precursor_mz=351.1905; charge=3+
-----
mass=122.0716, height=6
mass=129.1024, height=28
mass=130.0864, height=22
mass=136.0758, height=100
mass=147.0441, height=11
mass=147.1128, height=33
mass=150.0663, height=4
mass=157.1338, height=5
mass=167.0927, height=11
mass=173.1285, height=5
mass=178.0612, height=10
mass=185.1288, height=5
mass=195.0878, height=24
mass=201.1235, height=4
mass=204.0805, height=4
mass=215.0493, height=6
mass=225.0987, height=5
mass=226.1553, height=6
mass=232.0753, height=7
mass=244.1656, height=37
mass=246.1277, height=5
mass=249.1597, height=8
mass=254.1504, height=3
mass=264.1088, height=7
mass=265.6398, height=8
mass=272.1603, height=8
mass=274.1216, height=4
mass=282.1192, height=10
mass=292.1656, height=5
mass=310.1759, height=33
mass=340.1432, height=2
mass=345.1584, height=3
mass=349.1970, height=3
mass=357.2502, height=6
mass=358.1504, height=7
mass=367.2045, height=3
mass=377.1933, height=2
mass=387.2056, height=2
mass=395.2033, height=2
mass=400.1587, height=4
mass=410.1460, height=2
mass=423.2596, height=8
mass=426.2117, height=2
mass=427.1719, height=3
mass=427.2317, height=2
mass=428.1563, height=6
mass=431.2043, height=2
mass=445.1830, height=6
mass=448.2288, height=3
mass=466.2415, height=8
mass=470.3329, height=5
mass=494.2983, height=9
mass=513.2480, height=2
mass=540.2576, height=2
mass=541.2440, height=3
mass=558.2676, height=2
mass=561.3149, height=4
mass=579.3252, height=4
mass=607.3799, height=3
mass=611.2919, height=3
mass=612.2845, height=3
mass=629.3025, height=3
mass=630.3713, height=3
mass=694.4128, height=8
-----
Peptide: YGHSLALYK
Probability: 0.99
Monoisotopic mass: 1050.5498 Da
Share of listed intensity explained: 66%
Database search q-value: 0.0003
Source protein: Attractin (ATRN, O75882)
Residues: 393-401
Precursor neutral mass: 1050.550 Da
Matched peaks: y1 +K at 147.1128; y2 +Y at 310.1759; y3 +L at 423.2596; y4 +A at 494.2983; y5 +L at 607.3799; y6 +S at 694.4128; b3 +YGH at 358.1504; b4 +S at 445.1830; b5 +L at 558.2676; b6 +A at 629.3025; y1-H2O at 129.1024; y1-NH3 at 130.0864; y2-H2O at 292.1656; b3-H2O at 340.1432; b4-H2O at 427.1719; b5-H2O at 540.2576; b6-H2O at 611.2919; int(LA-CO) at 157.1338; int(GH-CO) at 167.0927; int(SL-CO) at 173.1285; int(LA) at 185.1288; int(GH) at 195.0878; int(SL) at 201.1235; int(HS) at 225.0987; int(SLA-H2O) at 254.1504; int(GHS-H2O) at 264.1088; int(SLA) at 272.1603; int(GHS) at 282.1192; int(GHSL) at 395.2033; Y immonium at 136.0758

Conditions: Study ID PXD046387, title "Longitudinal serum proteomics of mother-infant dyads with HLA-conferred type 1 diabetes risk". Sample species: Homo sapiens. Recorded for this sample: material: serum; clinical group: HLA-conferred type 1 diabetes risk. Enzyme used for proteolysis: trypsin. Instrument = Q Exactive HF; fragmentation = HCD.